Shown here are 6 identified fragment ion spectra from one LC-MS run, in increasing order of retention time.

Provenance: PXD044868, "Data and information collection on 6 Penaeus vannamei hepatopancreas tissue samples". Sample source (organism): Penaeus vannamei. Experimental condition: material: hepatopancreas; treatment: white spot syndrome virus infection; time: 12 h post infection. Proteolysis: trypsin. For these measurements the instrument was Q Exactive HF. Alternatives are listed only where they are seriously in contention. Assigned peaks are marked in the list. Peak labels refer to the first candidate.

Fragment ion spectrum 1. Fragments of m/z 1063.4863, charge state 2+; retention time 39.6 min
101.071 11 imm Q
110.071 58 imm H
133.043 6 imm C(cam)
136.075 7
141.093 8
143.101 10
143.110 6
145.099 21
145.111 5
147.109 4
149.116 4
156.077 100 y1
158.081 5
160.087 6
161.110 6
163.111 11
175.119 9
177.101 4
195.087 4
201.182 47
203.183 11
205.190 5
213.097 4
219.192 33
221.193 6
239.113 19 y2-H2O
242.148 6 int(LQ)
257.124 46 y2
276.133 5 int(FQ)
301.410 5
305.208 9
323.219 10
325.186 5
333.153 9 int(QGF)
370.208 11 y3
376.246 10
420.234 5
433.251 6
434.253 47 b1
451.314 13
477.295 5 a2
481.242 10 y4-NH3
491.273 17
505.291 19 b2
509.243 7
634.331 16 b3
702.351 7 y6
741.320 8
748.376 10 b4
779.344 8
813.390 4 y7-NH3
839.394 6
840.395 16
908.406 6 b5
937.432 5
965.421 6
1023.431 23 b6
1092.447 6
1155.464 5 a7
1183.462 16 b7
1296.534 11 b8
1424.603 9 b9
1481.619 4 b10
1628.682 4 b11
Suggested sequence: [iTRAQ8plex]-EAENC[Carbamidomethyl]DC[Carbamidomethyl]LQGFQLTH
Posterior probability: 99%

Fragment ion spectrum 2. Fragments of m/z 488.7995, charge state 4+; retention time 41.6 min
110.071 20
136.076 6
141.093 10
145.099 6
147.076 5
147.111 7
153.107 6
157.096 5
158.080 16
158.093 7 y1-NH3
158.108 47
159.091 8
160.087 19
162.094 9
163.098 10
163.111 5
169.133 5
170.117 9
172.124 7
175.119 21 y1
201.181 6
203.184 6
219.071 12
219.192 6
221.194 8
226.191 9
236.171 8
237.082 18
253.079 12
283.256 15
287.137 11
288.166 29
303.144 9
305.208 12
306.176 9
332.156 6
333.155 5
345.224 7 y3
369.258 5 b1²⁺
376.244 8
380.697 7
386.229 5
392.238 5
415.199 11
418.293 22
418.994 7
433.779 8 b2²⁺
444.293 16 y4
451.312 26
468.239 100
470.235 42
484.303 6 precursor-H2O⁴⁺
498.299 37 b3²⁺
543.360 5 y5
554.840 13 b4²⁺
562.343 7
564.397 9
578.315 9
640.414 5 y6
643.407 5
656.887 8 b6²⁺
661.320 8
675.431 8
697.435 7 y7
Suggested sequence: [iTRAQ8plex]-K[iTRAQ8plex]EEIFGPVVAVR
Posterior probability: 99%

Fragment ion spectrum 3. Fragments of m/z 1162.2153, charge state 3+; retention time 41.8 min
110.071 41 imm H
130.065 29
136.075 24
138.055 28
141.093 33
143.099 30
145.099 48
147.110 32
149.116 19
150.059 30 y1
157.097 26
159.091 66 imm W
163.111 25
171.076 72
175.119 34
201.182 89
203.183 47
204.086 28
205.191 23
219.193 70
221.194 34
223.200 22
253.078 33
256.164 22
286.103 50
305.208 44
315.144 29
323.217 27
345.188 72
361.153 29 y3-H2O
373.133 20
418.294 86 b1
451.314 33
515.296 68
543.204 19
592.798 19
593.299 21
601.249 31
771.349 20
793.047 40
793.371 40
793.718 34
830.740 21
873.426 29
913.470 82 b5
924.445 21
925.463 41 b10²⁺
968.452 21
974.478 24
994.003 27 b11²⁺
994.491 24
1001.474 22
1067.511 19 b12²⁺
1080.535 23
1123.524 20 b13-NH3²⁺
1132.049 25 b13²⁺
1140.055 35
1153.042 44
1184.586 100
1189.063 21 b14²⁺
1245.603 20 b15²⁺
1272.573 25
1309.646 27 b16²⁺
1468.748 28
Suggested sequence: [iTRAQ8plex]-IHQDDEK[iTRAQ8plex]EMDHFENIQSTNWQTM
Posterior probability: 90%

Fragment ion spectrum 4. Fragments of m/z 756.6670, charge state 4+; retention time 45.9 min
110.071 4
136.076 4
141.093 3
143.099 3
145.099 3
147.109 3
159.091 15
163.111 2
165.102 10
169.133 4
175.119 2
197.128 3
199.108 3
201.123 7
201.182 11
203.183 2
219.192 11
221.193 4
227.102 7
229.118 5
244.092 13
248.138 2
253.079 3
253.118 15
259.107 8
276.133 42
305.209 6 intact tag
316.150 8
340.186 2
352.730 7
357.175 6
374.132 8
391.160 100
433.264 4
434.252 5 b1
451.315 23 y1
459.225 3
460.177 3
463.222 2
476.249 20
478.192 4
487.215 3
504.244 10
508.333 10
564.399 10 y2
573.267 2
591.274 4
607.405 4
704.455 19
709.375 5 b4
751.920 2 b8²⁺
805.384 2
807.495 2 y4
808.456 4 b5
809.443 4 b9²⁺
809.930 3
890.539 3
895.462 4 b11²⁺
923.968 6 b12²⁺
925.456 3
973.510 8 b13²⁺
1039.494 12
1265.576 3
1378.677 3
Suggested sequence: [iTRAQ8plex]-EAFGVFDK[iTRAQ8plex]DGN[Deamidated]GVISANELK[iTRAQ8plex]
Posterior probability: 85%

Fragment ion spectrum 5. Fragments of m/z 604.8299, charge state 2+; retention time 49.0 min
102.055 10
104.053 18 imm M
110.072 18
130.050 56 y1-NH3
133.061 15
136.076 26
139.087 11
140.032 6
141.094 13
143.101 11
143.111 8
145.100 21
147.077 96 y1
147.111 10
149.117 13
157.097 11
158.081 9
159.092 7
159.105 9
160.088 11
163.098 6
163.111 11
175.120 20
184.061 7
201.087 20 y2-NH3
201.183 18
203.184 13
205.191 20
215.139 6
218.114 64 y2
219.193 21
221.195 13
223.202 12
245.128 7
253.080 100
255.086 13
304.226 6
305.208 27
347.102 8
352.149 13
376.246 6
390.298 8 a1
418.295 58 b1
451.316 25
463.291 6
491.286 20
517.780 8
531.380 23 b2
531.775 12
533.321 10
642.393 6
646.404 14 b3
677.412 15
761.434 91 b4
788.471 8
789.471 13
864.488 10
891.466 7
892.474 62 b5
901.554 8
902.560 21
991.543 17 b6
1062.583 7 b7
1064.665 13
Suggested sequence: [iTRAQ8plex]-LIDDMVAQ
Posterior probability: 99%

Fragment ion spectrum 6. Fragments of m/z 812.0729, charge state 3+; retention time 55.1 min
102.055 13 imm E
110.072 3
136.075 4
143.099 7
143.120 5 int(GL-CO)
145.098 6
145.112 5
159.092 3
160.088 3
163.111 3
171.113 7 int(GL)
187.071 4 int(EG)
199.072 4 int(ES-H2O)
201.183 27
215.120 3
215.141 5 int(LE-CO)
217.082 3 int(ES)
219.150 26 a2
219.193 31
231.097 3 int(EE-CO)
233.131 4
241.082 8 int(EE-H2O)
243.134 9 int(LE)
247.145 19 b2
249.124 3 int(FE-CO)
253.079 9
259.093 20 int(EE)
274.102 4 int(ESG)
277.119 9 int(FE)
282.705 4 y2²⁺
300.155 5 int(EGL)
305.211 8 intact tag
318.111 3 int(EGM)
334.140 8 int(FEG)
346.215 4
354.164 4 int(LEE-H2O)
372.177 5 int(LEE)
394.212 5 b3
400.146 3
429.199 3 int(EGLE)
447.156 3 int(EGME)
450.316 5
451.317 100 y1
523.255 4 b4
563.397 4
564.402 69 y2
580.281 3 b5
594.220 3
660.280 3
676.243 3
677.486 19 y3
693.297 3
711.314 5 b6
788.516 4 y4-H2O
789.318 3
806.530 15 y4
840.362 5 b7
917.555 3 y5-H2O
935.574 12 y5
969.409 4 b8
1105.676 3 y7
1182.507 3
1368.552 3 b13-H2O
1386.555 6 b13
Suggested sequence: FVFEGMEESGSEGLEELLK[iTRAQ8plex]
Posterior probability: 99%